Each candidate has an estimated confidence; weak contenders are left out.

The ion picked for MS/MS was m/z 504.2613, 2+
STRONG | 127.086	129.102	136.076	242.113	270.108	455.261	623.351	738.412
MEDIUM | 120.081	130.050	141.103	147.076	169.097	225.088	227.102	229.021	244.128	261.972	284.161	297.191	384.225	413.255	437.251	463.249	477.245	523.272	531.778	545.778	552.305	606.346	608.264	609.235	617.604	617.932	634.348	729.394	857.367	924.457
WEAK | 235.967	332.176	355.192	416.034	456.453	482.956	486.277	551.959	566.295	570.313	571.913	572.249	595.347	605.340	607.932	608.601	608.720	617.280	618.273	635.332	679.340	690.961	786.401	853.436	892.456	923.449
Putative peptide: [+57.0215]-PDPAKSAPAP
Match confidence: fairly confident
Other contenders: none in contention
Mods: carbamidomethylation on the N-terminus
Mass error: -0.3 ppm
Bond coverage: 6 of 9
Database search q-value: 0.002
Measured neutral mass: 1006.508 Da
Residues whose order the peaks leave open: P3-K5, P8-A9
Peak labels: 127.086 -> a1 | 169.097 -> y2-H2O | 242.113 -> a2 | 270.108 -> b2 | 284.161 -> y3 | 297.191 -> int PAK | 355.192 -> y4 | 384.225 -> int PAKS | 455.261 -> int PAKSA | 552.305 -> y6-H2O | 566.295 -> b5 | 623.351 -> y7-H2O | 738.412 -> y8 | 853.436 -> y9 | 892.456 -> b9

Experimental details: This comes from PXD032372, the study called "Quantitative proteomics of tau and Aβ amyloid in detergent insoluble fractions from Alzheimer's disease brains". The sample material stems from Homo sapiens. Sample conditions: material: frontal cortex; clinical group: Alzheimer's disease. The protease used was Lys-N. The mass spectrometer used was Orbitrap Eclipse, with HCD as the fragmentation method.